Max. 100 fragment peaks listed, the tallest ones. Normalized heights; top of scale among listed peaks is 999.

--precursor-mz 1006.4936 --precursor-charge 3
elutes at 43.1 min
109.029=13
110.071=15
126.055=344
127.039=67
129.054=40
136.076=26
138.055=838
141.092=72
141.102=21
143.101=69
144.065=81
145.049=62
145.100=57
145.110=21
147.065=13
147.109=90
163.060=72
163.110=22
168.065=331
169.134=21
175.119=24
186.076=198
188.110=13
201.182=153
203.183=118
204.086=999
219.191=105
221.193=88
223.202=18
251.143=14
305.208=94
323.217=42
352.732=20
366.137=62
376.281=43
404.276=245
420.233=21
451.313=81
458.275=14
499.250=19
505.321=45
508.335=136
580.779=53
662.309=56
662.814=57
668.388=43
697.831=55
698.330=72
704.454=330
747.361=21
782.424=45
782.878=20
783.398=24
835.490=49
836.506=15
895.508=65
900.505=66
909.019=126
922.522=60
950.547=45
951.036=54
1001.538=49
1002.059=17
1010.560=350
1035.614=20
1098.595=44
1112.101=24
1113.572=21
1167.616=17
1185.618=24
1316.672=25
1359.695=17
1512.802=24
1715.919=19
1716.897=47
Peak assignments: y1 451.313, y2 508.335, y4 704.454, y4++ 352.732, y5 835.490, y6 922.522, y7 1035.614, b1 404.276, b2 505.321, b3 668.388, b4 782.424, b5 895.508, b7 1113.572, a1 376.281, oxonium HexNAc fragment 138.055, oxonium HexNAc fragment 144.065, oxonium HexNAc-2H2O 168.065, oxonium HexNAc-H2O 186.076, oxonium HexNAc 204.086, oxonium HexHexNAc 366.137, Y0++ 909.019, Y1++ 1010.560, Y2++ 1112.101, imm Y 136.076, tag ion 305.208
Peptide call: (itraq8)-VTYNLSMPVGK(itraq8) plus an N-glycan near 1200 Da; its composition is open - 0.90

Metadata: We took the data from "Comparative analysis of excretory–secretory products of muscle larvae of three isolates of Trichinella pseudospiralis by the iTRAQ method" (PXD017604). Taxon: Trichinella pseudospiralis. Conditions of this sample: material: excretory-secretory products of muscle larvae; time: muscle larva stage; isolates mixed: USA, Australia, Russia (2 channels each). Protease: trypsin. The instrument used was Q Exactive.